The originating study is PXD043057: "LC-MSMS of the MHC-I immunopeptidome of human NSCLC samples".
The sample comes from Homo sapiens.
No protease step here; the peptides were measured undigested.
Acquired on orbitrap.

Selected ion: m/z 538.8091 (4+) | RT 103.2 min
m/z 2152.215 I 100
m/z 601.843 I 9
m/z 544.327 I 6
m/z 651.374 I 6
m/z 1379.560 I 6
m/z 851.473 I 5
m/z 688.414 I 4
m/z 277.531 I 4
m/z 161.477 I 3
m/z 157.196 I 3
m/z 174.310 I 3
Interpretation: FTRVALYVDWIRSTLRR, good, 90%
Modifications: none | Formula: C99H158N30O24 | Calculated mass: 2151.2065 Da | Cleavages seen: 4 of 16 | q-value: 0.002 | From protein: Myeloblastin (PRTN3, P24158)
Peak assignments: y(8)++ at 544.327; y(9)++ at 601.843; y(10)++ at 651.374; b(6) at 688.414; b(7) at 851.473; precursor at 2152.215